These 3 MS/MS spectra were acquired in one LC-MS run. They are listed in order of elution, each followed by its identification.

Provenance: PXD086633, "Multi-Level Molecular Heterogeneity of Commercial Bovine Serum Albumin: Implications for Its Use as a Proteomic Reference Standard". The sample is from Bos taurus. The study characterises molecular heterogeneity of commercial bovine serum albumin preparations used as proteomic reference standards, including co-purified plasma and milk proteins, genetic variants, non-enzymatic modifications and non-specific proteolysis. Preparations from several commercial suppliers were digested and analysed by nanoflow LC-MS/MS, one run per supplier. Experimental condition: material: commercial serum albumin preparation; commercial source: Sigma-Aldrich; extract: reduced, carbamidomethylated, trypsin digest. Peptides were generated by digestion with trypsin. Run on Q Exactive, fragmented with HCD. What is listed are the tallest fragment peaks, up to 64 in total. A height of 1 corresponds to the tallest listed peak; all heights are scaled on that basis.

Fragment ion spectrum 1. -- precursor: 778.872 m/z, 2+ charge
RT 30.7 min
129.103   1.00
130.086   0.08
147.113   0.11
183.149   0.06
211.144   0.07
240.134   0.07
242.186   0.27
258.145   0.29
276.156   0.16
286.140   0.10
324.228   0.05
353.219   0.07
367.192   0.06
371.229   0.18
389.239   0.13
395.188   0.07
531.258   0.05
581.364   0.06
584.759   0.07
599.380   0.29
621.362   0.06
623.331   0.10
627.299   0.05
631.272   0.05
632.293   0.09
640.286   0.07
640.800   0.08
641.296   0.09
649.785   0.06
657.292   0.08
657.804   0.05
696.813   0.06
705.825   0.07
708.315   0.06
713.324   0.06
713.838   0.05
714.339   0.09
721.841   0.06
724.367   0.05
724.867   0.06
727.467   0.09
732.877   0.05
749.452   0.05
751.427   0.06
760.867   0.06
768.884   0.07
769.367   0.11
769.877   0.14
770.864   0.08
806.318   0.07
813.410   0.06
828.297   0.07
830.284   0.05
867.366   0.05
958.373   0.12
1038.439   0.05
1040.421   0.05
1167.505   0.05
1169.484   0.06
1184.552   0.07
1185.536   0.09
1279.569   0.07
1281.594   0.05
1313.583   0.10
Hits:
1. LKEC(+57.02)C(+57.02)DKPLLEK with an aluminium ion in place of three protons (+23.958 Da) (unlocalised) - 0.90
Species: Bos taurus
Peak identities:
129.103   1.00 <y1-18>
130.086   0.08 <y1-17>
147.113   0.11 <y1>
183.149   0.06 <internal PL-28>
211.144   0.07 <internal PL>
240.134   0.07 <n/a>
242.186   0.27 <b2>
258.145   0.29 <y2-18>
276.156   0.16 <y2>
286.140   0.10 <n/a>
324.228   0.05 <internal PLL>
353.219   0.07 <b3-18>
367.192   0.06 <n/a>
371.229   0.18 <b3>
389.239   0.13 <y3>
395.188   0.07 <n/a>
531.258   0.05 <b4>
581.364   0.06 <y5-18>
584.759   0.07 <b9^2>
599.380   0.29 <y5>
621.362   0.06 <n/a>
623.331   0.10 <n/a>
627.299   0.05 <n/a>
631.272   0.05 <n/a>
632.293   0.09 <b10-18^2>
640.286   0.07 <n/a>
640.800   0.08 <n/a>
641.296   0.09 <b10^2>
649.785   0.06 <n/a>
657.292   0.08 <n/a>
657.804   0.05 <n/a>
696.813   0.06 <b11-18^2>
705.825   0.07 <b11^2>
708.315   0.06 <n/a>
713.324   0.06 <y11-18^2>
713.838   0.05 <n/a>
714.339   0.09 <n/a>
721.841   0.06 <n/a>
724.367   0.05 <n/a>
724.867   0.06 <n/a>
727.467   0.09 <y6>
732.877   0.05 <n/a>
749.452   0.05 <n/a>
751.427   0.06 <n/a>
760.867   0.06 <n/a>
768.884   0.07 <n/a>
769.367   0.11 <n/a>
769.877   0.14 <precursor-18^2>
770.864   0.08 <n/a>
806.318   0.07 <n/a>
813.410   0.06 <n/a>
828.297   0.07 <n/a>
830.284   0.05 <b6>
867.366   0.05 <n/a>
958.373   0.12 <b7>
1038.439   0.05 <n/a>
1040.421   0.05 <n/a>
1167.505   0.05 <n/a>
1169.484   0.06 <y9-17>
1184.552   0.07 <n/a>
1185.536   0.09 <n/a>
1279.569   0.07 <n/a>
1281.594   0.05 <b10>
1313.583   0.10 <n/a>

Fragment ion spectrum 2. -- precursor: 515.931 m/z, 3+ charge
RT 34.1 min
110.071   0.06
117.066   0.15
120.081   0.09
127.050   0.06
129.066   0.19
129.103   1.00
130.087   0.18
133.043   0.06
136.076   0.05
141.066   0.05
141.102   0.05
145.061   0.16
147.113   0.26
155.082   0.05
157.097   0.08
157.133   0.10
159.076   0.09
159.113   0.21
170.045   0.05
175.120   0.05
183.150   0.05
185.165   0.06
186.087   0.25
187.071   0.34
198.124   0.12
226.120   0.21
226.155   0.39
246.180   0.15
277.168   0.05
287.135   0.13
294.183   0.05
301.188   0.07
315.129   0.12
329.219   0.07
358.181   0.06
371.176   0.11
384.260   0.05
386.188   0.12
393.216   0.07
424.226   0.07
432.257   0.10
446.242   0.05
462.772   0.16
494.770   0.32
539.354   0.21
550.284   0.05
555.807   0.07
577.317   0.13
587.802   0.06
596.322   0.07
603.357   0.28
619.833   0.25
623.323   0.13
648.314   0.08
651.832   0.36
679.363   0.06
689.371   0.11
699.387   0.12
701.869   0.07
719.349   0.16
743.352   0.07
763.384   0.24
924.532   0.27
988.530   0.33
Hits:
1. GSVGAGEPKC(+57.02)PLM(+15.99)VK - 0.98
Backbone bonds with an ion: 11 of 14
Species: Bos taurus
Cleavage: one end was not made by the enzyme
Residues the ladder does not order: G1-S2, G6-E7, P11-L12
Peak identities:
110.071   0.06 <n/a>
117.066   0.15 <a2>
120.081   0.09 <n/a>
127.050   0.06 <b2-18>
129.066   0.19 <n/a>
129.103   1.00 <y1-18>
130.087   0.18 <y1-17>
133.043   0.06 <Imm-C(cam)>
136.076   0.05 <n/a>
141.066   0.05 <n/a>
141.102   0.05 <n/a>
145.061   0.16 <b2>
147.113   0.26 <y1>
155.082   0.05 <n/a>
157.097   0.08 <n/a>
157.133   0.10 <n/a>
159.076   0.09 <n/a>
159.113   0.21 <n/a>
170.045   0.05 <n/a>
175.120   0.05 <n/a>
183.150   0.05 <n/a>
185.165   0.06 <n/a>
186.087   0.25 <internal GAG>
187.071   0.34 <n/a>
198.124   0.12 <n/a>
226.120   0.21 <b3-18>
226.155   0.39 <n/a>
246.180   0.15 <y2>
277.168   0.05 <n/a>
287.135   0.13 <n/a>
294.183   0.05 <n/a>
301.188   0.07 <n/a>
315.129   0.12 <internal GAGE>
329.219   0.07 <y3-64>
358.181   0.06 <internal PLM(+15.99)>
371.176   0.11 <internal C(+57.02)PL>
384.260   0.05 <n/a>
386.188   0.12 <internal PKC(+57.02)>
393.216   0.07 <y3>
424.226   0.07 <n/a>
432.257   0.10 <n/a>
446.242   0.05 <y7^2>
462.772   0.16 <y8-64^2>
494.770   0.32 <y8^2>
539.354   0.21 <y5-64>
550.284   0.05 <y9-18^2>
555.807   0.07 <y10-64^2>
577.317   0.13 <n/a>
587.802   0.06 <y10^2>
596.322   0.07 <internal PKC(+57.02)PL>
603.357   0.28 <y5>
619.833   0.25 <y12-64^2>
623.323   0.13 <y11^2>
648.314   0.08 <n/a>
651.832   0.36 <y12^2>
679.363   0.06 <n/a>
689.371   0.11 <n/a>
699.387   0.12 <y6-64>
701.869   0.07 <n/a>
719.349   0.16 <n/a>
743.352   0.07 <n/a>
763.384   0.24 <y6>
924.532   0.27 <y8-64>
988.530   0.33 <y8>

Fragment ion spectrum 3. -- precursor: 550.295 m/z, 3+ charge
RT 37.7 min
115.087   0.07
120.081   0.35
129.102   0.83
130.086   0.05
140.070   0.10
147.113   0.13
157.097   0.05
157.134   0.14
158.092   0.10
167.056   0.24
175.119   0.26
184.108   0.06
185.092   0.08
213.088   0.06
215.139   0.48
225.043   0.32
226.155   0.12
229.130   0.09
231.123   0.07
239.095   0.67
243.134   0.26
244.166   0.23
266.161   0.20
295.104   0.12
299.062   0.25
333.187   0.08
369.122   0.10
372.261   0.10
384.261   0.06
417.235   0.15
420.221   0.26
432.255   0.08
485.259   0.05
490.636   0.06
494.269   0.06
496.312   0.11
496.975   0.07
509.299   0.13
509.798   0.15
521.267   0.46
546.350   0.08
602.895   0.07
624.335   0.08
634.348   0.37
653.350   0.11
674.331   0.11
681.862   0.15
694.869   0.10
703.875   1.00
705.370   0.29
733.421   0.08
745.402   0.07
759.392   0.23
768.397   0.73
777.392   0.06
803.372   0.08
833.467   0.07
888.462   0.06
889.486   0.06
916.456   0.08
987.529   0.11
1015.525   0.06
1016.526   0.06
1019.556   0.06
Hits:
1. IETMREK(+27.99)VLTSSAR - 0.85
Backbone bonds with an ion: 9 of 13
Species: Bos taurus
Residues the ladder does not order: M4-K7, S12-A13
Peak identities:
115.087   0.07 <n/a>
120.081   0.35 <n/a>
129.102   0.83 <n/a>
130.086   0.05 <n/a>
140.070   0.10 <n/a>
147.113   0.13 <n/a>
157.097   0.05 <n/a>
157.134   0.14 <n/a>
158.092   0.10 <y1-17>
167.056   0.24 <n/a>
175.119   0.26 <y1>
184.108   0.06 <n/a>
185.092   0.08 <n/a>
213.088   0.06 <n/a>
215.139   0.48 <a2>
225.043   0.32 <n/a>
226.155   0.12 <n/a>
229.130   0.09 <y2-17>
231.123   0.07 <n/a>
239.095   0.67 <n/a>
243.134   0.26 <b2>
244.166   0.23 <n/a>
266.161   0.20 <n/a>
295.104   0.12 <n/a>
299.062   0.25 <n/a>
333.187   0.08 <y3>
369.122   0.10 <n/a>
372.261   0.10 <n/a>
384.261   0.06 <n/a>
417.235   0.15 <n/a>
420.221   0.26 <y4>
432.255   0.08 <n/a>
485.259   0.05 <n/a>
490.636   0.06 <n/a>
494.269   0.06 <n/a>
496.312   0.11 <n/a>
496.975   0.07 <n/a>
509.299   0.13 <n/a>
509.798   0.15 <n/a>
521.267   0.46 <y5>
546.350   0.08 <n/a>
602.895   0.07 <n/a>
624.335   0.08 <n/a>
634.348   0.37 <y6>
653.350   0.11 <y11^2>
674.331   0.11 <n/a>
681.862   0.15 <n/a>
694.869   0.10 <y12-18^2>
703.875   1.00 <y12^2>
705.370   0.29 <n/a>
733.421   0.08 <y7>
745.402   0.07 <n/a>
759.392   0.23 <y13-18^2>
768.397   0.73 <y13^2>
777.392   0.06 <n/a>
803.372   0.08 <n/a>
833.467   0.07 <n/a>
888.462   0.06 <a7>
889.486   0.06 <n/a>
916.456   0.08 <b7>
987.529   0.11 <a8>
1015.525   0.06 <b8>
1016.526   0.06 <b8 iso1>
1019.556   0.06 <n/a>